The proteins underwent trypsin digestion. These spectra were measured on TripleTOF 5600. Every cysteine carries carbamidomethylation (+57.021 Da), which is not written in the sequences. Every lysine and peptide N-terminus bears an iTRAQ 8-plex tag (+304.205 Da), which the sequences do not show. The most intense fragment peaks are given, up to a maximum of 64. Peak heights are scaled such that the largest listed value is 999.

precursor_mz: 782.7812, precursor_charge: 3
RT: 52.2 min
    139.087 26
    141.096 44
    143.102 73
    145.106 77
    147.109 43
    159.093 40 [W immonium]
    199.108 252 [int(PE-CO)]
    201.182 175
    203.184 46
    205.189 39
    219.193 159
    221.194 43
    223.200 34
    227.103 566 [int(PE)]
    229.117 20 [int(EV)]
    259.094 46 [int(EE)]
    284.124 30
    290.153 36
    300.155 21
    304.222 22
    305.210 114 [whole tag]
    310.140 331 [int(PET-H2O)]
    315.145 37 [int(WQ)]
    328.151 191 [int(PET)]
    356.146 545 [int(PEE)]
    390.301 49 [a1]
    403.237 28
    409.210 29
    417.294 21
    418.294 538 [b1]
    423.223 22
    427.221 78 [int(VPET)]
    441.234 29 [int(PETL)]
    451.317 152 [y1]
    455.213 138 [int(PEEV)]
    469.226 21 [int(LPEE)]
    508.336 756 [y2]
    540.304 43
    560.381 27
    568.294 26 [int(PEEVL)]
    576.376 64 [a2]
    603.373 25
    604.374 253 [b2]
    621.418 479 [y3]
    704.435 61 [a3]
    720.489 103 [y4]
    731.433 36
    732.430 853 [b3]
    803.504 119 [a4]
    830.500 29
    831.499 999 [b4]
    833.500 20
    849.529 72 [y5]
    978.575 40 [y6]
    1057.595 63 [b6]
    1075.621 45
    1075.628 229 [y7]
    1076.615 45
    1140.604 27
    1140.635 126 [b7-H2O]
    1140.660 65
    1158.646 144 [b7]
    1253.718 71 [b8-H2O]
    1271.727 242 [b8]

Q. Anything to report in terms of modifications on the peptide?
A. No, there is none to report.

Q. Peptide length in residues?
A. 15 residues in total.

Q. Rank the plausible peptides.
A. LWQVPETLPEEVLGK
Estimated confidence: 99%

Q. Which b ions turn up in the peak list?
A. b1, b2, b3, b4, b6, b7 and b8.

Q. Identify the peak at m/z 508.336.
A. m/z 508.336 corresponds to y2, i.e. the last 2 residues (GK), charge 1+.